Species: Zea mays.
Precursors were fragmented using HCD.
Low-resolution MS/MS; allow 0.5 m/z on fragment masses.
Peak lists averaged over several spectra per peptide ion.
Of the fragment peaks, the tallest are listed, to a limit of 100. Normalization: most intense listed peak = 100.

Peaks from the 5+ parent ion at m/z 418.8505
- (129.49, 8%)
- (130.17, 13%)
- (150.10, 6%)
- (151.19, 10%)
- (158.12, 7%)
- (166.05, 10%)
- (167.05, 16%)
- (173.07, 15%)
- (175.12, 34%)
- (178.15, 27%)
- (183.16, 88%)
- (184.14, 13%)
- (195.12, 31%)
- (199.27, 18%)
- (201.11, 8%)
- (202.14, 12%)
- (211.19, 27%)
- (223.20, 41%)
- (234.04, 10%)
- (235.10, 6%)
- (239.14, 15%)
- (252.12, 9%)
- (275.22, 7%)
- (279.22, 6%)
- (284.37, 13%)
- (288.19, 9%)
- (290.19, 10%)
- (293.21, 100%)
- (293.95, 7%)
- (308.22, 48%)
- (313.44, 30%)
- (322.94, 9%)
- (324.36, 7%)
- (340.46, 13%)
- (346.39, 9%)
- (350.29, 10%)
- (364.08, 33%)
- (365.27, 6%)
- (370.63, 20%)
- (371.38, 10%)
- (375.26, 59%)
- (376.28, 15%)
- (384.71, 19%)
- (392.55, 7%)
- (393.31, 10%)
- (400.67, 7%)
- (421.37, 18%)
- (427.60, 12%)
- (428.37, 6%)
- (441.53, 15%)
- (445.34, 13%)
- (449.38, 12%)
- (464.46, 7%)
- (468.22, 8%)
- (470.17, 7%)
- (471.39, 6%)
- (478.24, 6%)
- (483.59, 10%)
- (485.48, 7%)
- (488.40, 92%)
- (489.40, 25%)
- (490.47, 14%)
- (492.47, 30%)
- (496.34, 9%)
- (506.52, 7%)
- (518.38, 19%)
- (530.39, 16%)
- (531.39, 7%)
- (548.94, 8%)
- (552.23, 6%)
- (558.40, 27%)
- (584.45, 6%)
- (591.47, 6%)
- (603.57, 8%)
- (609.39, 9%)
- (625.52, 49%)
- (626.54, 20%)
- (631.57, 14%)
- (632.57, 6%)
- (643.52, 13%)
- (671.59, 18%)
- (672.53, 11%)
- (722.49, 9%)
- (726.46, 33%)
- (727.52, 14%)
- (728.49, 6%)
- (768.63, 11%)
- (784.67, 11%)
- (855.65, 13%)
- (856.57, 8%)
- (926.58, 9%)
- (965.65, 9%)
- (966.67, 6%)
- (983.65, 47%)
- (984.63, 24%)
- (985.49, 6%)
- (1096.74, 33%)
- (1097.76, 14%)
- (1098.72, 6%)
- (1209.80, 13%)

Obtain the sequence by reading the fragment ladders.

The precursor at m/z 418.8505, charge 5+, has a neutral mass of 2089.216 Da.

Series: y; read from: C-terminus; start: water plus a proton (19.018):
y1 175.12: +156.10 = R
y2 288.19: +113.07 = L/I
y3 375.26: +87.07 = S
y4 488.40: +113.14 = L/I
y5 625.52: +137.12 = H
y6 726.46: +100.94 = T
y7 855.65: +129.19 = E
y8 926.58: +70.93 = A
y9 983.65: +57.07 = G
y10 1096.74: +113.09 = L/I
y11 1209.80: +113.06 = L/I
From the last y ion to the intact peptide (MH+): 880.42 = a gap (residues unknown)

b ladder as read from the N-terminus, with a proton (1.007) as the base:
b2 211.19: +210.18 = perhaps L/I + P (order unknown)
b3 324.36: +113.17 = L/I
b? 631.57: +307.21 = a gap (residues unknown)

b 631.57 plus y 1209.80 differs from the neutral mass plus two protons by 249.86 = perhaps C + F, or C + M(+15.99), or H + L/I, or S + Y (order unknown)

So far the sequence reads [210.18]L[307.21][249.86]LLGAETHLSLR, with masses in place of the unread parts. Any L could be I.

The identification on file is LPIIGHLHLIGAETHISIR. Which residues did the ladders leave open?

LP accounts for the 210.18 gap (calc. 210.137).
IGH accounts for the 307.21 gap (calc. 307.164).
LH accounts for the 249.86 gap (calc. 250.143).
Calculated mass 2089.216 Da; observed 2089.216 Da.

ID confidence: 0.99
Peak annotations:
y1 +R: 175.12
y2 +I: 288.19
y3 +S: 375.26
y4 +I: 488.40
y5 +H: 625.52
y5²⁺: 313.44
y6 +T: 726.46
y7 +E: 855.65
y8 +A: 926.58
y9 +G: 983.65
y9²⁺: 492.47
y10 +I: 1096.74
y10²⁺: 548.94
y11 +L: 1209.80
b2 +LP: 211.19
b3 +I: 324.36
b6 +IGH: 631.57
b8²⁺ +LH: 441.53
y1-NH3: 158.12
a2: 183.16
y3 isotope: 376.28
y4 isotope: 489.40
y5 isotope: 626.54
b6 isotope: 632.57
y6 isotope: 727.52
y7 isotope: 856.57
y9 isotope: 984.63
y10 isotope: 1097.76